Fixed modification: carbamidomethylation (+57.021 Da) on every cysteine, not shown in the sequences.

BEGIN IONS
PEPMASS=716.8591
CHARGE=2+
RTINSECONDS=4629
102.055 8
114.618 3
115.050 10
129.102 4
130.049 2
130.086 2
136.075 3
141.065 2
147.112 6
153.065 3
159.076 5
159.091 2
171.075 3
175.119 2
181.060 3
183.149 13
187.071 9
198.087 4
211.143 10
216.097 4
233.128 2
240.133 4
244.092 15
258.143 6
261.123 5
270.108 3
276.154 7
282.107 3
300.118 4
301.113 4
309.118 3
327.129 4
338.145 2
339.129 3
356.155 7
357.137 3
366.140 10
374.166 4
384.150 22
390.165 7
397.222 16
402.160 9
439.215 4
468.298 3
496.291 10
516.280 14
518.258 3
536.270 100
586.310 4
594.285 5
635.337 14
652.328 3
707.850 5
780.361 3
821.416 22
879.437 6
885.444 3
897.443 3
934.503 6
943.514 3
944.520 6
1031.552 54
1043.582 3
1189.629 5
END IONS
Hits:
1. GGEGTPIWVPYEK (0.99)
Modifications: none | Chemical formula: C67H97N15O20 | Calculated monoisotopic mass: 1431.7034 Da | Matched intensity: 83% | Backbone bonds with an ion: 11 of 12 | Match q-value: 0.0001 | Protein: BTB domain-containing protein (AXG93_903s1160, A0A176W107) | Taxon: Marchantia polymorpha
Assigned peaks: y1+ 147.112, y2+ 276.154, y3+ 439.215, y4+ 536.270, y5+ 635.337, y6+ 821.416, y7+ 934.503, y8+ 1031.552, y8++ 516.280, y10+ 1189.629, b2+ 115.050, b3+ 244.092, b4+ 301.113, b5+ 402.160, b9+ 897.443, y1-H2O+ 129.102, y1-NH3+ 130.086, y2-H2O+ 258.143, y4-H2O+ 518.258, y10-H2O++ 586.310, b5-H2O+ 384.150, b7-H2O+ 594.285, b8-H2O+ 780.361, b9-H2O+ 879.437, a3+ 216.097, a5+ 374.166, p-H2O++ 707.850, internal GT-H2O 141.065, internal GT 159.076, internal PI-CO 183.149, internal GE 187.071, internal PI 211.143, internal PY-CO 233.128, internal PY 261.123, internal PYE 390.165, internal PIW 397.222, internal PIWV 496.291, E immonium 102.055, Y immonium 136.075, W immonium 159.091

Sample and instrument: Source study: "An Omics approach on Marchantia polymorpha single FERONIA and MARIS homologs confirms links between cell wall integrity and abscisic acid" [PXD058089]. In terms of species, the sample is from Marchantia polymorpha. The sample: run type: fraction series; material: thallus with rhizoids; pooled conditions: Tak-1, Tak-2, Mpfer-1, Mpmri-1; extract: strong cation exchange fractionation; fraction: SCX fraction 6. Digestion: trypsin. Setup: Q Exactive Plus, HCD.